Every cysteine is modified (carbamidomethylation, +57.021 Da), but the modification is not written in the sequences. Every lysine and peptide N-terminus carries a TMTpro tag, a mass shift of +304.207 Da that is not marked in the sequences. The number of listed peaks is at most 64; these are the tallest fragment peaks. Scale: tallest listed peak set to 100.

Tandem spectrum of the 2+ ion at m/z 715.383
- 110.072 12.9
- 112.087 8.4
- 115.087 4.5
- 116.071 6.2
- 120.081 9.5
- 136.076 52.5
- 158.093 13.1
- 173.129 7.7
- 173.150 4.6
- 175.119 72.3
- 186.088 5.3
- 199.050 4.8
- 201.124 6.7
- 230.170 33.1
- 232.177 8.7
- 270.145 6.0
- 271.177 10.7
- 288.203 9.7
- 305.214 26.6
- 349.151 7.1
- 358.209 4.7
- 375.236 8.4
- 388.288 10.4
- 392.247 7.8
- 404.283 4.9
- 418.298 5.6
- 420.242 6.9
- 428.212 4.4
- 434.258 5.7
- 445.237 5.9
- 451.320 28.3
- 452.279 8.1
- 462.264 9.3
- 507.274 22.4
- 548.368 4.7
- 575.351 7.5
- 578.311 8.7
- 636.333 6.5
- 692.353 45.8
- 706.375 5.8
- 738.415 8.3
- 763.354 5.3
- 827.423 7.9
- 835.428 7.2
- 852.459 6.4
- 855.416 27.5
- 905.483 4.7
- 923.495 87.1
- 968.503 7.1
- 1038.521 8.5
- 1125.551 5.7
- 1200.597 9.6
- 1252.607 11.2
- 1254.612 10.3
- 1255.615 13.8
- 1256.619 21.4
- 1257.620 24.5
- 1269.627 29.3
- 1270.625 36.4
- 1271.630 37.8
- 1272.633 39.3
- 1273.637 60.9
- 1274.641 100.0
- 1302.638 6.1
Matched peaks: y1 175.119; y2 288.203; y3 375.236; y4 462.264; y5 575.351; y6 738.415; y7 852.459; y8 923.495; y9 1038.521; b1 392.247; b2 507.274; b3 578.311; b4 692.353; b5 855.416; b6 968.503; y1-NH3 158.093; y2-NH3 271.177; y3-NH3 358.209; y4-NH3 445.237; y7-NH3 835.428; y8-H2O 905.483; a5 827.423; p-H2O^2 706.375; internal LS-CO 173.129; internal AN 186.088; internal LS 201.124; internal ANY 349.151; imm(R-NH3) 112.087; imm(Y) 136.076; intact tag 305.214
Peptide candidates:
  SDANYLSSLR | 99%
PTMs: only the fixed ones
Formula: C55[13C]7H101N15[15N]2O21
Calculated mass: 1428.7533 Da
Bonds covered: 9 of 9
Measured neutral mass: 1428.751 Da
Residues the ladder does not order: none

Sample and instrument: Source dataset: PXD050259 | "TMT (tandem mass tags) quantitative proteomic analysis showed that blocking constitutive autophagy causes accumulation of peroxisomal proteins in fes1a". Species of origin: Arabidopsis thaliana. Sample conditions: material: seedlings; medium: MS solid medium. Protein digestion was performed with trypsin. Acquisition: HCD on Q Exactive HF.